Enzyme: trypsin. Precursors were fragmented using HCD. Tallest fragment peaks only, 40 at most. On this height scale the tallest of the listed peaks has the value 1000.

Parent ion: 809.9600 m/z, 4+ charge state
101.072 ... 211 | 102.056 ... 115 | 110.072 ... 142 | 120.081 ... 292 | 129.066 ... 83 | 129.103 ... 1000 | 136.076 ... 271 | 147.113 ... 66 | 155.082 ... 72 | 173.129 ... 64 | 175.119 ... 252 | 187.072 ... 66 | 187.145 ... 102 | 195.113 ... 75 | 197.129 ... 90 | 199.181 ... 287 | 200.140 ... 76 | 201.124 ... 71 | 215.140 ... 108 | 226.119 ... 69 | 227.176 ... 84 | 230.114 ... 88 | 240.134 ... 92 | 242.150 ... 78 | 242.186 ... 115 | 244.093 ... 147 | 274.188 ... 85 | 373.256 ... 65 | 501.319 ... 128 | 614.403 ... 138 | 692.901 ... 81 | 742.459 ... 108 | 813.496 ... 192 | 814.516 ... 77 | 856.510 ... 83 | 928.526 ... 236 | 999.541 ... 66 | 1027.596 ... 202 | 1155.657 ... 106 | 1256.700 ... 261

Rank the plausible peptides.
LLKEEKEELADQVLTLKTQVDAQLQVVR
Chance of being right: 0.99

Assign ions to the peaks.
Imm-Q at 101.072 | Imm-E at 102.056 | y1 at 175.119 | a2 at 199.181 | b2 at 227.176 | y2 at 274.188 | y3 at 373.256 | y4 at 501.319 | y5 at 614.403 | y12++ at 692.901 | y6 at 742.459 | y7 at 813.496 | y15++ at 856.510 | y8 at 928.526 | b8 at 999.541 | y9 at 1027.596 | y10 at 1155.657 | y11 at 1256.700